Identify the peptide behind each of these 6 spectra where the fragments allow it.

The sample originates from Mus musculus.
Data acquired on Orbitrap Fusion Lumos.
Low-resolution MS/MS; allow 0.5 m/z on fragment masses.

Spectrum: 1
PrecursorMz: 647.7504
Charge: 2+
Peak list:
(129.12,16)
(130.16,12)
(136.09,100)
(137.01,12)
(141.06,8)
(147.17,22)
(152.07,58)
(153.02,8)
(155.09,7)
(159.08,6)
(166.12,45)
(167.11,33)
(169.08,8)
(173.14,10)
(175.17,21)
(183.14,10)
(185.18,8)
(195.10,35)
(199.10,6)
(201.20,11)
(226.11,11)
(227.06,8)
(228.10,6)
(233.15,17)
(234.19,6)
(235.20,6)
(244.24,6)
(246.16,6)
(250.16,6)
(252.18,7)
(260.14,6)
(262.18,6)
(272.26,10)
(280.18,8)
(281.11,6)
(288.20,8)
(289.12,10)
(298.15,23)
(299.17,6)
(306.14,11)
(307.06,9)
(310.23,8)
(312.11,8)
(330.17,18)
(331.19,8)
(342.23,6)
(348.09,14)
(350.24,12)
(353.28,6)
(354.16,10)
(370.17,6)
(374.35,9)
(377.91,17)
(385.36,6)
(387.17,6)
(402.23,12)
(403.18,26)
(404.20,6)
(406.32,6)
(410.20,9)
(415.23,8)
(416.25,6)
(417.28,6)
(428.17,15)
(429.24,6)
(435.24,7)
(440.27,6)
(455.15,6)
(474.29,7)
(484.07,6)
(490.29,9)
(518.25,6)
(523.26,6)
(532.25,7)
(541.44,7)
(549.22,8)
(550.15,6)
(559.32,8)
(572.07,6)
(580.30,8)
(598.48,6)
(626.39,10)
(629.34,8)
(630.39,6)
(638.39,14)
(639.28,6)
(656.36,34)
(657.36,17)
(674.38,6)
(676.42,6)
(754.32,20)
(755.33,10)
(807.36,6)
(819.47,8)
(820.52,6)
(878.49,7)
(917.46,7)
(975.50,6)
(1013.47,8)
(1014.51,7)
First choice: LS[Phospho]PYPS[Phospho]SPMR (confidence 65%); LS[Phospho]PYPSS[Phospho]PMR (confidence 35%)
The fragments leave the site open.
Organism: Mus musculus
Fragment ions (first sequence): 175.17 [y1], 306.14 [y2], 403.18 [y3], 490.29 [y4], 754.32 [y6], 917.46 [y7], 638.39 [b5], 288.20 [y2-H2O], 289.12 [y2-NH3], 559.32 [y5-H3PO4], 656.36 [y6-H3PO4], 819.47 [y7-H3PO4], 183.14 [b2-H3PO4], 280.18 [b3-H3PO4], 523.26 [b4-H2O], 350.24 [a3], 377.91 [y6^2+ or b3], 136.09 [immonium Y], 404.20 [y3 isotope], 755.33 [y6 isotope]

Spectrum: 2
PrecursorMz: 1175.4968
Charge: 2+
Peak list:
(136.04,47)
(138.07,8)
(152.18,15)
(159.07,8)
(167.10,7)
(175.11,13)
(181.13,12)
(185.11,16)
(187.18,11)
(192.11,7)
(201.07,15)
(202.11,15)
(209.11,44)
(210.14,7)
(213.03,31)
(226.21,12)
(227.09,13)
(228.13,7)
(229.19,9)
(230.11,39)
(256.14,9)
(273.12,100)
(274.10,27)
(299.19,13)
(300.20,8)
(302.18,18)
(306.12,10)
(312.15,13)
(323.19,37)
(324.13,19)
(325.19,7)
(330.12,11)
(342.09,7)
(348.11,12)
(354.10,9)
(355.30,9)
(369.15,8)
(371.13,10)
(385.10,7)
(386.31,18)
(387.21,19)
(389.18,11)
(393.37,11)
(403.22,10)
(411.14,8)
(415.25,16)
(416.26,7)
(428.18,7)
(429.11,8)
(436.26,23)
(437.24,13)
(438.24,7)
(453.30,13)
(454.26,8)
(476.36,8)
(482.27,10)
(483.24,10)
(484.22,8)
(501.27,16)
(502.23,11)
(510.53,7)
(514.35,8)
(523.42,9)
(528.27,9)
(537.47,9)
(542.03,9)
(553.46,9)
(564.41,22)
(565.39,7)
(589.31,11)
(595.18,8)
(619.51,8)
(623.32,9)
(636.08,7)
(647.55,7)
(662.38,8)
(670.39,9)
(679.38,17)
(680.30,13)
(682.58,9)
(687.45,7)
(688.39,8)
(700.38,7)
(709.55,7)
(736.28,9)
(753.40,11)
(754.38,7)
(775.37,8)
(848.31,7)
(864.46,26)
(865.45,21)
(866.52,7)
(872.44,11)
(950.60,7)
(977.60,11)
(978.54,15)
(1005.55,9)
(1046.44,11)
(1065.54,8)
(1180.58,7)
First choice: AHNLQDGQLSDTGDLGEDIAS[Phospho]N (confidence 85%); AHNLQDGQLS[Phospho]DTGDLGEDIASN (confidence 10%)
The fragments leave the site open.
Mods: phosphorylation on S21
Calculated monoisotopic mass: 2348.9758 Da
Organism: Mus musculus
Fragment ions (first sequence): 371.13 [y3], 484.22 [y4], 209.11 [b2], 323.19 [b3], 436.26 [b4], 564.41 [b5], 679.38 [b6], 736.28 [b7], 864.46 [b8], 977.60 [b9], 273.12 [y3-H3PO4], 354.10 [y3-NH3], 386.31 [y4-H3PO4], 501.27 [y5-H3PO4], 687.45 [y7-H3PO4], 192.11 [b2-NH3], 306.12 [b3-NH3], 662.38 [b6-NH3], 181.13 [a2], 565.39 [b5 isotope]

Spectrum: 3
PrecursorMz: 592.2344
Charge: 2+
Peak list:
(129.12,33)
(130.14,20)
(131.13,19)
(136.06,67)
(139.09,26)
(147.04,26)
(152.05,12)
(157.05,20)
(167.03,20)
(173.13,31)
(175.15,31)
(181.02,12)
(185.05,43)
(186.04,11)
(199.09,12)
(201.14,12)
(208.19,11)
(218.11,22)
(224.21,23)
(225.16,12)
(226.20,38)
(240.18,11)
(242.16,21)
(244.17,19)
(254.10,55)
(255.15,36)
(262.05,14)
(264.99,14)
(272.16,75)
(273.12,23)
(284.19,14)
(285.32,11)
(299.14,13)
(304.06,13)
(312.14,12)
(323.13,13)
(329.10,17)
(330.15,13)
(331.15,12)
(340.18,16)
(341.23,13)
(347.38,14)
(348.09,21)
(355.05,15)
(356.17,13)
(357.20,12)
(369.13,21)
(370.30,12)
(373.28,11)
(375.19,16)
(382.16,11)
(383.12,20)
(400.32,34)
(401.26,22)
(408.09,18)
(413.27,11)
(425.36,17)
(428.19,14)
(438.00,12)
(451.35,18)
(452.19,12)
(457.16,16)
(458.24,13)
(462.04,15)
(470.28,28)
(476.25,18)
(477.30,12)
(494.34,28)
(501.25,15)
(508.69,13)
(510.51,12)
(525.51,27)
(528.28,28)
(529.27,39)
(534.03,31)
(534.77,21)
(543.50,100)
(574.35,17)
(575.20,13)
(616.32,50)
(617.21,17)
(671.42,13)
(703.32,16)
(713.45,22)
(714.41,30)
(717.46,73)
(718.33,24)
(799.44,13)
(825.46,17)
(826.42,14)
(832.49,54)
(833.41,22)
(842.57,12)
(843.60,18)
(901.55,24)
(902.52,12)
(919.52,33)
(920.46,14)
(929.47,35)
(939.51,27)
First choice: S[Phospho]PSDTSEQPR (confidence 95%)
Mods: phosphorylation on S1
Calculated monoisotopic mass: 1182.4554 Da
Organism: Mus musculus
Fragment ions: 175.15 [y1], 272.16 [y2], 400.32 [y3], 529.27 [y4], 616.32 [y5], 717.46 [y6], 832.49 [y7], 919.52 [y8], 264.99 [b2], 167.03 [b2-H3PO4], 254.10 [b3-H3PO4], 369.13 [b4-H3PO4], 470.28 [b5-H3PO4], 543.50 [precursor-H3PO4^2+], 617.21 [y5 isotope], 718.33 [y6 isotope], 833.41 [y7 isotope], 920.46 [y8 isotope]

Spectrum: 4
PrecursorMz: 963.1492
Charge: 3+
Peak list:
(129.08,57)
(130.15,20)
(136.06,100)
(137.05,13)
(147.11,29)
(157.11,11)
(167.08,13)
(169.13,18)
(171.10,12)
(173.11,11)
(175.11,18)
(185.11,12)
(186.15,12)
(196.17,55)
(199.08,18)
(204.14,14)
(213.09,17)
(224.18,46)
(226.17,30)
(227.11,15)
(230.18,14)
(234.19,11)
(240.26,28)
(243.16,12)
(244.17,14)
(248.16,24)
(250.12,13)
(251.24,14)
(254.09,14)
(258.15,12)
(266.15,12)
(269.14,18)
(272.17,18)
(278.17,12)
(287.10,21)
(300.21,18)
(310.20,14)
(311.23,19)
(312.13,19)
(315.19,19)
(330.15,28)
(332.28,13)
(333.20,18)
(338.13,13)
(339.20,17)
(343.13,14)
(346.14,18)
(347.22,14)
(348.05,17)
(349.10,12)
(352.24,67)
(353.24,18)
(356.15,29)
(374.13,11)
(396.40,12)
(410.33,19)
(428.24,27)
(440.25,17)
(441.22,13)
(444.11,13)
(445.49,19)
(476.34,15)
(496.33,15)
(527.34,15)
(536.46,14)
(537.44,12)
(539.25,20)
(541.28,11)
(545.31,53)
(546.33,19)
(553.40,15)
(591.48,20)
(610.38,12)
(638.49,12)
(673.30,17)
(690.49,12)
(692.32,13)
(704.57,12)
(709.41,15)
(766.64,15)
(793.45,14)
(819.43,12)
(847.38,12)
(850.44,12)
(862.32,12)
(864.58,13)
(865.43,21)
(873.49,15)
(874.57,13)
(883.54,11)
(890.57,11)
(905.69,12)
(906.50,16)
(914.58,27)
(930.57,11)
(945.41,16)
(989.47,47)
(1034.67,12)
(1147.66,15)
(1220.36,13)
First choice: none found

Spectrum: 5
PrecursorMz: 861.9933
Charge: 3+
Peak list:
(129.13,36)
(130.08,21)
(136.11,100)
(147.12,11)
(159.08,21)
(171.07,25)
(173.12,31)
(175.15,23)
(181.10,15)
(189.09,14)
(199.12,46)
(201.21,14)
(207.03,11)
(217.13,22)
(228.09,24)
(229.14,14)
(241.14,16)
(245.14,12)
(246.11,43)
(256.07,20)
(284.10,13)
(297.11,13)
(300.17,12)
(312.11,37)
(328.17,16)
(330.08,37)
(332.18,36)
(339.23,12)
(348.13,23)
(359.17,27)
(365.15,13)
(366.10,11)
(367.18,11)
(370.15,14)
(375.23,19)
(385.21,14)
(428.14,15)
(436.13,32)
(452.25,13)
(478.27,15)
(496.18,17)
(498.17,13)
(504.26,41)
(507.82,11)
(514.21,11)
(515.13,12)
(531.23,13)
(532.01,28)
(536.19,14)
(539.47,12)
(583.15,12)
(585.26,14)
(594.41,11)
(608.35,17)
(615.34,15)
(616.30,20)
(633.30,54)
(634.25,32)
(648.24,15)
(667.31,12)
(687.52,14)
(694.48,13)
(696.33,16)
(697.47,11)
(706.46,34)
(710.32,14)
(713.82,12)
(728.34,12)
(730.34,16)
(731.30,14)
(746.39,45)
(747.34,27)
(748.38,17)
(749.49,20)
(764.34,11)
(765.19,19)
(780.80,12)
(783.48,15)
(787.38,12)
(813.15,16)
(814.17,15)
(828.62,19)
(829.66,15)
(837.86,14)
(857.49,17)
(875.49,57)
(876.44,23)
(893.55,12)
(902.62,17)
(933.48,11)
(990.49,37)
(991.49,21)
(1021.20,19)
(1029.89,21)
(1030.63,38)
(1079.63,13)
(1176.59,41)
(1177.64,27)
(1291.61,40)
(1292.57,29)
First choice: ESLGS[Phospho]EEES[Phospho]GKDWDELEEEAR (confidence 75%); ES[Phospho]LGSEEES[Phospho]GKDWDELEEEAR (confidence 25%)
The fragments leave the site open.
Organism: Mus musculus
Fragment ions (first sequence): 175.15 [y1], 246.11 [y2], 375.23 [y3], 504.26 [y4], 633.30 [y5], 746.39 [y6], 875.49 [y7], 990.49 [y8], 1176.59 [y9], 1291.61 [y10], 710.32 [y11^2+], 217.13 [b2], 330.08 [b3], 583.15 [b10^2+], 616.30 [y5-NH3], 728.34 [y6-H2O], 837.86 [y14-H3PO4^2+], 199.12 [b2-H2O], 536.19 [b5-H2O], 585.26 [b6-H3PO4], 189.09 [a2], 359.17 [a4], 159.08 [immonium W], 747.34 [y6 isotope], 876.44 [y7 isotope], 991.49 [y8 isotope], 1177.64 [y9 isotope], 1292.57 [y10 isotope]

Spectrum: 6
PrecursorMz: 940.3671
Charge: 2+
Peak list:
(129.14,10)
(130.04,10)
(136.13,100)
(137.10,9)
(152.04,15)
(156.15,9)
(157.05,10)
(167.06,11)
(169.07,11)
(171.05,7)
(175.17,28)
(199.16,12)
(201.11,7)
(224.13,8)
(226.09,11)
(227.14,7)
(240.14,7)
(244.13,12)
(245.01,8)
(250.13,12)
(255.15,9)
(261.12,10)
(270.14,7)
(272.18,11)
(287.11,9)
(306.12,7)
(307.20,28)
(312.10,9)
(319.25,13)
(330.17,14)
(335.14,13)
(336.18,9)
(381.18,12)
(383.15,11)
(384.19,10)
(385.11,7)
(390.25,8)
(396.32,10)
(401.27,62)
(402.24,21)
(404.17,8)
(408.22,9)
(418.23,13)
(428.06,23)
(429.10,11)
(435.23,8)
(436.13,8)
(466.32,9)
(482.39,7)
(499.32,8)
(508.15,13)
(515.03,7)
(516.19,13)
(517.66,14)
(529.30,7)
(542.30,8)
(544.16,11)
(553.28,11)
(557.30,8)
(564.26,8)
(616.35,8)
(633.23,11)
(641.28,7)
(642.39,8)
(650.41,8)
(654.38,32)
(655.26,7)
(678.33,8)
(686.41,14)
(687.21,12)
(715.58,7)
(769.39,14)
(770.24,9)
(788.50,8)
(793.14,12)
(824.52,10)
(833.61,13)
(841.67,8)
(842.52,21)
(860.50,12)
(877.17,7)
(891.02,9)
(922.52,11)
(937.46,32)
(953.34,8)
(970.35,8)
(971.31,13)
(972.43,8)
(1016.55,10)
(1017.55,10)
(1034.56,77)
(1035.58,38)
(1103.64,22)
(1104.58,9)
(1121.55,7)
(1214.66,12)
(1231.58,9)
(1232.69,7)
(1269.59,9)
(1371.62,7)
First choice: QGS[Phospho]PTQS[Phospho]PPADTSFGSR (confidence 85%); QGS[Phospho]PT[Phospho]QSPPADTSFGSR (confidence 10%)
The fragments leave the site open.
Mods: phosphorylation on S3 and phosphorylation on S7
Calculated monoisotopic mass: 1878.7187 Da
Organism: Mus musculus
Fragment ions (first sequence): 175.17 [y1], 319.25 [y3], 466.32 [y4], 553.28 [y5], 654.38 [y6], 769.39 [y7], 937.46 [y9], 1034.56 [y10], 1016.55 [y10-H2O], 1103.64 [y11-H3PO4], 1231.58 [y12-H3PO4], 715.58 [y14-H3PO4^2+], 169.07 [b2-NH3], 255.15 [b3-H3PO4], 335.14 [b3-H2O], 655.26 [y6 isotope], 770.24 [y7 isotope], 1035.58 [y10 isotope], 1104.58 [y11-H3PO4 isotope], 1232.69 [y12-H3PO4 isotope]